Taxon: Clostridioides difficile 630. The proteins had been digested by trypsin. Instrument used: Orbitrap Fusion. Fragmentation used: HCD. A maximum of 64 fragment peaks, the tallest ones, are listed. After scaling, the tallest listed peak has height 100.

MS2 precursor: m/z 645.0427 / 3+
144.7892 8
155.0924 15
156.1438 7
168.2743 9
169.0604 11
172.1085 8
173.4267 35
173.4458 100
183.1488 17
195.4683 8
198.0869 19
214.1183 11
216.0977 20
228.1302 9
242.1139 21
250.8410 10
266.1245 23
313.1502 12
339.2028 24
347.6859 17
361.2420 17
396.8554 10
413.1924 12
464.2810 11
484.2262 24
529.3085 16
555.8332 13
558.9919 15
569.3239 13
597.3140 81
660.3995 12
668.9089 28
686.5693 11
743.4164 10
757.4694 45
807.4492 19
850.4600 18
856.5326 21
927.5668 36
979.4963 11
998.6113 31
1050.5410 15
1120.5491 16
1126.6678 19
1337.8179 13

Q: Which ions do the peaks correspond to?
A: 757.4694 y7; 856.5326 y8 +V; 927.5668 y9 +A; 998.6113 y10 +A; 1126.6678 y11 +Q; 668.9089 y13 2+ +PI; 266.1245 b2 +HQ; 413.1924 b3 +F; 484.2262 b4 +A; 597.3140 b5 +I; 347.6859 b6 2+ +P; 807.4492 b7 +I; 660.3995 y13-NH3 2+; 339.2028 internal-PIQ

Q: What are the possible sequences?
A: HQFAIPIQAAVGNKVIAR (0.99)

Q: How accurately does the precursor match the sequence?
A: The theoretical m/z is 645.0425, which gives an error of +0.3 ppm.

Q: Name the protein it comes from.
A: Elongation factor 4 (lepA, Q182F4), residues 527 to 544.

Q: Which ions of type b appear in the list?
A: b2, b3, b4, b5, b6 and b7.

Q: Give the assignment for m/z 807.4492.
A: m/z 807.4492 corresponds to b7, i.e. the first 7 residues (HQFAIPI), charge 1+.